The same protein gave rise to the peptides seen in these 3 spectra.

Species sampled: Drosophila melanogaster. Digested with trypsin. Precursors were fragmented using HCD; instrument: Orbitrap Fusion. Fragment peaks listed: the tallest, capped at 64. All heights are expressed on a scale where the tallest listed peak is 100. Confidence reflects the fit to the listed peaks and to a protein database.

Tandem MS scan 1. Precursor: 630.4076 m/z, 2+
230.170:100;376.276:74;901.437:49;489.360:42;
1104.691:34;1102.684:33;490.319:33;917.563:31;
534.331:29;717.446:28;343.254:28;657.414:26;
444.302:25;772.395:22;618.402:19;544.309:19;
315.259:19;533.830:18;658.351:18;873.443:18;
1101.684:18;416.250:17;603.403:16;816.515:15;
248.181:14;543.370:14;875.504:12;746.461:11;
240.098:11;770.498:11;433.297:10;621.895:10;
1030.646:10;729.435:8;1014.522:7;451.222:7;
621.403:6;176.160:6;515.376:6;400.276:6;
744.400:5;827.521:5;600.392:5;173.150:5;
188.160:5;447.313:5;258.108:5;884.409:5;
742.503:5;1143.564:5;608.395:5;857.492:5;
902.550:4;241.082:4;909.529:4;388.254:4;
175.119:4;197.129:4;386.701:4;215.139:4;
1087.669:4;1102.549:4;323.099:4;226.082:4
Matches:
1) [TMT6plex]-LTVNLGGK[TMT6plex] (0.99)
What each peak is: 376.276 = y1+, 433.297 = y2+, 490.319 = y3+, 603.403 = y4+, 717.446 = y5+, 816.515 = y6+, 917.563 = y7+, 343.254 = b1+, 444.302 = b2+, 543.370 = b3+, 657.414 = b4+, 770.498 = b5+, 827.521 = b6+, 315.259 = a1+, 515.376 = a3+, 742.503 = a5+, 621.403 = precursor-H2O++, 621.895 = precursor-NH3++, 230.170 = intact tag

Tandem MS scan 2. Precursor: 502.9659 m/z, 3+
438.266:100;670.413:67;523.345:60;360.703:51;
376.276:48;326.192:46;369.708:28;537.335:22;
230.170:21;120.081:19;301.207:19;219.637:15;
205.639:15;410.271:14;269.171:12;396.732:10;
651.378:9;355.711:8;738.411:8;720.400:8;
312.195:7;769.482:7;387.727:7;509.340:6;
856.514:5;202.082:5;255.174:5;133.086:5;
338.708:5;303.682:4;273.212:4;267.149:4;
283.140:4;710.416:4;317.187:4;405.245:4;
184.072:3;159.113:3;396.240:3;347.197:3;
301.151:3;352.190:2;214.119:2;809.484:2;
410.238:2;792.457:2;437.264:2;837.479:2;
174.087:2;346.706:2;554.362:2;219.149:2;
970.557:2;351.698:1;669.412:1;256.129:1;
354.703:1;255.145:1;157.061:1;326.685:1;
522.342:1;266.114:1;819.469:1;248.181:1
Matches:
1) [TMT6plex]-AHVNSVFFK[TMT6plex] (0.99)
What each peak is: 376.276 = y1+, 523.345 = y2+, 670.413 = y3+, 769.482 = y4+, 856.514 = y5+, 970.557 = y6+, 301.207 = b1+, 438.266 = b2+, 219.637 = b2++, 537.335 = b3+, 269.171 = b3++, 651.378 = b4+, 326.192 = b4++, 738.411 = b5+, 369.708 = b5++, 837.479 = b6+, 317.187 = b4-H2O++, 720.400 = b5-H2O+, 360.703 = b5-H2O++, 819.469 = b6-H2O+, 410.238 = b6-H2O++, 273.212 = a1+, 410.271 = a2+, 509.340 = a3+, 710.416 = a5+, 809.484 = a6+, 174.087 = internal NS-CO, 184.072 = internal NS-H2O, 202.082 = internal NS, 214.119 = internal VN, 283.140 = internal VNS-H2O, 301.151 = internal VNS, 120.081 = F immonium, 230.170 = intact tag

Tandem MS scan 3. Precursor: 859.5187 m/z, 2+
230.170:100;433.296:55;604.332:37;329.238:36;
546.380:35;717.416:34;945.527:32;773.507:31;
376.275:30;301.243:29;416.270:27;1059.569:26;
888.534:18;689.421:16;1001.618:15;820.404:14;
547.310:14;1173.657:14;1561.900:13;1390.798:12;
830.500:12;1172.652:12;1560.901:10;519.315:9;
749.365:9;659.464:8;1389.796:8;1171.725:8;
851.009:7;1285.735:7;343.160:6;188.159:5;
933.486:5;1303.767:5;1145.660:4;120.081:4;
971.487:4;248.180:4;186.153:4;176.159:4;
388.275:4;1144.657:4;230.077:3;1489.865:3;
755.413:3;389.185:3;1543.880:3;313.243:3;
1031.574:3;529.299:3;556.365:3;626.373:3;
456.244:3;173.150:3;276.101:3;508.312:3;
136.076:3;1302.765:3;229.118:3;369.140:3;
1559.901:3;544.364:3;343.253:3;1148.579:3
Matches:
1) [TMT6plex]-VSMGIIDNIIGK[TMT6plex] (0.99)
What each peak is: 376.275 = y1+, 433.296 = y2+, 546.380 = y3+, 659.464 = y4+, 773.507 = y5+, 888.534 = y6+, 1001.618 = y7+, 1171.725 = y9+, 1302.765 = y10+, 1389.796 = y11+, 329.238 = b1+, 416.270 = b2+, 547.310 = b3+, 604.332 = b4+, 717.416 = b5+, 830.500 = b6+, 945.527 = b7+, 1059.569 = b8+, 1172.652 = b9+, 1285.735 = b10+, 529.299 = b3-H2O+, 301.243 = a1+, 388.275 = a2+, 519.315 = a3+, 689.421 = a5+, 1031.574 = a8+, 1144.657 = a9+, 851.009 = precursor-NH3++, 229.118 = internal ID, 230.077 = internal DN, 276.101 = internal SMG, 343.160 = internal IDN, 389.185 = internal SMGI, 456.244 = internal IIDN, 230.170 = intact tag, 1145.660 = a9+ isotope, 1173.657 = b9+ isotope, 1390.798 = y11+ isotope

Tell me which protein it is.
ATP-binding cassette sub-family D member 3 (Abcd3, Q9VWC8).

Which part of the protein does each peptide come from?
AHVNSVFFK (61-69), LTVNLGGK (225-232), VSMGIIDNIIGK (315-326).

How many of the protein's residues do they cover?
Out of 665 residues, 29; that is 4%.